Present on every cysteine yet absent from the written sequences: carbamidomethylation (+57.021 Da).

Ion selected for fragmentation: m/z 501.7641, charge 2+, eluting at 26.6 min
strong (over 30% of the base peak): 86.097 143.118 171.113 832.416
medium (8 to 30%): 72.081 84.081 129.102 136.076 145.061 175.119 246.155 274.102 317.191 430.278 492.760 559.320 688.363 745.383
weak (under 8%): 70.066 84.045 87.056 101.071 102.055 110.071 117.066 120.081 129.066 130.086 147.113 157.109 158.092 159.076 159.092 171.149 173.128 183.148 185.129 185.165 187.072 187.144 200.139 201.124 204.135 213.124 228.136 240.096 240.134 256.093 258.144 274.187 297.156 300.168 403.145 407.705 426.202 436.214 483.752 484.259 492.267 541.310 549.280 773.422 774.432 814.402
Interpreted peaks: immonium E-H2O = 84.045 | immonium L/I = 86.097 | immonium E = 102.055 | internal-SG-CO = 117.066 | a2 = 143.118 | internal-SG = 145.061 | y1-H2O = 157.109 | y1-NH3 = 158.092 | internal-GE-CO = 159.076 | b2 = 171.113 | internal-LS-CO = 173.128 | y1 = 175.119 | internal-LA = 185.129 | internal-GE = 187.072 | internal-LS = 201.124 | b3-H2O = 240.134 | y2 = 246.155 | internal-SGE-H2O = 256.093 | b3 = 258.144 | internal-SGE = 274.102 | b4-H2O = 297.156 | y3-NH3 = 300.168 | y3 = 317.191 | internal-SGEE = 403.145 | y8-H2O 2+ = 407.705 | b5-H2O = 426.202 | y4 = 430.278 | p-H2O 2+ = 492.760 | y5-H2O = 541.310 | y5 = 559.320 | y6 = 688.363 | y7 = 745.383 | y8-H2O = 814.402 | y8 = 832.416
Possible peptides: {"GLSGEELAAR": "firm"}
Modifications: none
Theoretical neutral mass: 1001.5142 Da
Precursor mass error: -0.5 ppm
Backbone bonds with an ion: 8 of 9
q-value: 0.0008
Neutral mass: 1001.514 Da

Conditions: Proteins were digested with trypsin. Recorded on Q Exactive HF.